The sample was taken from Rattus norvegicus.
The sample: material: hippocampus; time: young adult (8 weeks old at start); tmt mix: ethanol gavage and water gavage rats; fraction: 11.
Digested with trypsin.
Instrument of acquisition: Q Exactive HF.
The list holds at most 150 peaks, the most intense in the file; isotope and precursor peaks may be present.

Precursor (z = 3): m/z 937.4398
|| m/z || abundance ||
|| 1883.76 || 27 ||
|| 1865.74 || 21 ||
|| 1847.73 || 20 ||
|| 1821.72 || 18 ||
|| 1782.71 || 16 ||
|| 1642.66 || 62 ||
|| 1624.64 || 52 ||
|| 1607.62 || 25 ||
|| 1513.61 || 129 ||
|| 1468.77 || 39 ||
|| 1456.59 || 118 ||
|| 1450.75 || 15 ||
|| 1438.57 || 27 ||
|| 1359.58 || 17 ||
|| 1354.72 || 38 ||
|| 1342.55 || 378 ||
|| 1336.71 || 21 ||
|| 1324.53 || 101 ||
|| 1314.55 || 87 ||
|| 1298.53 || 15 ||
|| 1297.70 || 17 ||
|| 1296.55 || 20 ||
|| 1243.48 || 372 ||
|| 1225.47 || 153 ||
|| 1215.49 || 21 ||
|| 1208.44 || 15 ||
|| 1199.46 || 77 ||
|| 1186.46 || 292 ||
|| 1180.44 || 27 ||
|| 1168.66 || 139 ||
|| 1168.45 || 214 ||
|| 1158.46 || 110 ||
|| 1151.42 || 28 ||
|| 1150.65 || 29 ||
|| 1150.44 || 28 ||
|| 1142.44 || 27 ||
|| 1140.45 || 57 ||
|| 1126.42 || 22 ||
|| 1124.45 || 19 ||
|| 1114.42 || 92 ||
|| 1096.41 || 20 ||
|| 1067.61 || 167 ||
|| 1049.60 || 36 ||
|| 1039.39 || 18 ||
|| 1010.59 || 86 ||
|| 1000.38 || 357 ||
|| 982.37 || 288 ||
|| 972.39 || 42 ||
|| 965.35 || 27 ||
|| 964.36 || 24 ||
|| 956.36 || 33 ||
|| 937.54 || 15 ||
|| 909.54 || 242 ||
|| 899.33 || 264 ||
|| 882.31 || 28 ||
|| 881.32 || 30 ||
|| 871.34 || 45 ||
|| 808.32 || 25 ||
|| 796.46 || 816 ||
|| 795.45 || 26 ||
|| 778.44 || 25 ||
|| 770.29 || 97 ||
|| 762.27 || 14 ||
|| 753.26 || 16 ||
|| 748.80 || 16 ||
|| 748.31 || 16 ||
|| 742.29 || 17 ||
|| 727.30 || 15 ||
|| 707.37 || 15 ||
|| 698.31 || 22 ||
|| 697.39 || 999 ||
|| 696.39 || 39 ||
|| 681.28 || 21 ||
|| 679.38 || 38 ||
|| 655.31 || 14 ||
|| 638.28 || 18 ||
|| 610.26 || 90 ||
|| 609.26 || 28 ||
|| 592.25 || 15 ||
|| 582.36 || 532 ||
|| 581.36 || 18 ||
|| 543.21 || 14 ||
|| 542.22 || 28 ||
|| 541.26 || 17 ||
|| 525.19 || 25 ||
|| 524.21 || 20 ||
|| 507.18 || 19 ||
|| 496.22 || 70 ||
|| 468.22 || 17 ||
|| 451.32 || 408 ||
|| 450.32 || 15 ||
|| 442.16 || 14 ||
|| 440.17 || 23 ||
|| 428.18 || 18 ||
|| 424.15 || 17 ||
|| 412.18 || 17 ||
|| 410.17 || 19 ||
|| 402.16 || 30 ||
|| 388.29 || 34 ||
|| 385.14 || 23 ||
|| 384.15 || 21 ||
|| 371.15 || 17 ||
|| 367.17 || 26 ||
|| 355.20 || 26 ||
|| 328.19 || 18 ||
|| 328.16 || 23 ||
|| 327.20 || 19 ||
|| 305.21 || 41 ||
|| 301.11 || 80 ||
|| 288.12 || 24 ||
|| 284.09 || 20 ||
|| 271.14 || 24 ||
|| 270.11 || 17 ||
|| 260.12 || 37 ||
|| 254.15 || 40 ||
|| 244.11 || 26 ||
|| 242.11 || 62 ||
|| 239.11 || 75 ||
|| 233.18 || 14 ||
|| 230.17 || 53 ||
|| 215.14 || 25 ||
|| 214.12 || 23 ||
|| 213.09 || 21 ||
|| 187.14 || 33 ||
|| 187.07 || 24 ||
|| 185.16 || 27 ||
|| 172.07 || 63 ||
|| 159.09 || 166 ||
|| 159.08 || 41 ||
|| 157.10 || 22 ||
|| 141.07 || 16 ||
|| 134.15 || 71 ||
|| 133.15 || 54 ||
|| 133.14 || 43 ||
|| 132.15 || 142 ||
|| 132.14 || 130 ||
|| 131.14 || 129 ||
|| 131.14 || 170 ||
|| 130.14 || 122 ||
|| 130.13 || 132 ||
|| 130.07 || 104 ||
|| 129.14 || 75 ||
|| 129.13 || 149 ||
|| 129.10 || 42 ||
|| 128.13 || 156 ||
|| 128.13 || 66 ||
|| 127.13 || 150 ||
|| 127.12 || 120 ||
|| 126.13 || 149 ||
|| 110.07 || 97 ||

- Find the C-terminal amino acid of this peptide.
  Lysine, K.

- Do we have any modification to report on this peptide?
  Yes, it is modified: carbamidomethylation on C6 and a TMTpro tag on K22.

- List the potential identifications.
  1) HTQENC[+57.0215]ETWGVNGETGTLVDMK[+304.2071] (secure, 99%)

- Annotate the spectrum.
  110.07: imm H
126.13: reporter ion
127.12: reporter ion
127.13: reporter ion
128.13: reporter ion
128.13: reporter ion
129.10: internal GV-CO
129.13: reporter ion
129.14: reporter ion
130.13: reporter ion
130.14: reporter ion
131.14: reporter ion
131.14: reporter ion
132.14: reporter ion
132.15: reporter ion
133.14: reporter ion
133.15: reporter ion
134.15: reporter ion
141.07: internal TG-H2O
157.10: internal GV
159.08: internal TG
159.09: imm W
172.07: internal NG
187.07: internal GE
187.14: internal TL-CO
214.12: internal VN
215.14: internal TL
239.11: b_2
242.11: internal TGT-H2O
244.11: internal WG
260.12: internal TGT
270.11: internal GET-H2O
271.14: internal GVN
288.12: internal GET
301.11: internal NGE
305.21: tag ion
328.16: internal GVNG
328.19: internal LVD
367.17: b_3
402.16: internal NGET
451.32: y_1
468.22: a_4
496.22: b_4
582.36: y_2
592.25: b_5-H2O
610.26: b_5
679.38: y_3-H2O
697.39: y_3
742.29: a_6
748.31: b_13-H2O++
748.80: b_13-NH3++
753.26: b_6-NH3
770.29: b_6
778.44: y_4-H2O
796.46: y_4
871.34: a_7
881.32: b_7-H2O
882.31: b_7-NH3
899.33: b_7
909.54: y_5
972.39: a_8
982.37: b_8-H2O
1000.38: b_8
1010.59: y_6
1049.60: y_7-H2O
1067.61: y_7
1150.65: y_8-H2O
1158.46: a_9
1168.45: b_9-H2O
1168.66: y_8
1186.46: b_9
1215.49: a_10
1225.47: b_10-H2O
1243.48: b_10
1297.70: y_9
1314.55: a_11
1324.53: b_11-H2O
1336.71: y_10-H2O
1342.55: b_11
1354.72: y_10
1438.57: b_12-H2O
1450.75: y_11-H2O
1456.59: b_12
1468.77: y_11
1513.61: b_13
1624.64: b_14-H2O
1642.66: b_14
1782.71: b_16-H2O
1883.76: b_17-H2O

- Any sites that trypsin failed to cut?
  Count: 0.

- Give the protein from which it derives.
  T-complex protein 1 subunit gamma (Cct3, Q6P502), residues 470 to 491.

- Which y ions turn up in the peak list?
  y1, y2, y3, y4, y5, y6, y7, y8, y9, y10 and y11.

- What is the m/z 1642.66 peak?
  The ion at m/z 1642.66 is b_14, corresponding to the first 14 residues (HTQENCETWGVNGE), charge 1+.